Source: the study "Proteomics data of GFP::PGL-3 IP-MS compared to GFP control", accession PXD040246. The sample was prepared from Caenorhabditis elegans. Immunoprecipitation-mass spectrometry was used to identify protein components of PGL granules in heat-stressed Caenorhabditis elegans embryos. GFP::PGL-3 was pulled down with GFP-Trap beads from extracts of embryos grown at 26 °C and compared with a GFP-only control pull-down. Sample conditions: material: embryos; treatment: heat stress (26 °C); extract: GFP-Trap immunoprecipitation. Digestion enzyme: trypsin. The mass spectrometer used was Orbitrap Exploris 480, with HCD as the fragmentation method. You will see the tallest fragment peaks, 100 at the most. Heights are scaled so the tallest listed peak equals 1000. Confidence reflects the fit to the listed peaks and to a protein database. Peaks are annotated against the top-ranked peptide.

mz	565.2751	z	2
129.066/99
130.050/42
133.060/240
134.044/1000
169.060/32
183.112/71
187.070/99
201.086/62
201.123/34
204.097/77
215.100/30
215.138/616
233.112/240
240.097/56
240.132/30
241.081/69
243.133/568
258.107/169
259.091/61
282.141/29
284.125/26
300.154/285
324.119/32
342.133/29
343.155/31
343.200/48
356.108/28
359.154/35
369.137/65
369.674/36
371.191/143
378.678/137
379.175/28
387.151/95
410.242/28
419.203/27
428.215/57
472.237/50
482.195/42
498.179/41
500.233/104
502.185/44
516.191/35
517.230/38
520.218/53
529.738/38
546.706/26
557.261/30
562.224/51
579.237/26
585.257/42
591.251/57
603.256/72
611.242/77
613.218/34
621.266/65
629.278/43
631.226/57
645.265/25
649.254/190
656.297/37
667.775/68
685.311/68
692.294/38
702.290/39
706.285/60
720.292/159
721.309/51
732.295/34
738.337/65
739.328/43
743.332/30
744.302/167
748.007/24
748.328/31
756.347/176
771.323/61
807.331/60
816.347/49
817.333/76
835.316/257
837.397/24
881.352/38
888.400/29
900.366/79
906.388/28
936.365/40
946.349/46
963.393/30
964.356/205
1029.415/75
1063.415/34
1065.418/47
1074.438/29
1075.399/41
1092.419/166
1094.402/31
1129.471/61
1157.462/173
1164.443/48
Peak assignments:
133.060 y1 +N
204.097 y2 +A
258.107 b2 +QE
359.154 b3 +T
685.311 b7
756.347 b8 +A
187.070 y2-NH3
428.215 y5-NH3
240.097 b2-H2O
241.081 b2-NH3
738.337 b8-H2O
739.328 b8-NH3
Possible identities:
#1 QETSAPAAVAAN (0.90)
Chemical formula: C46H76N14O19
Monoisotopic mass: 1128.5411 Da
Share of listed intensity explained: 13%
Bond coverage: 6 of 11
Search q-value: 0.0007
Source protein: Calponin homology domain-containing protein (chdp-1, P91027)
Order taken from the database: Q1-E2, S4-A7, V9-A10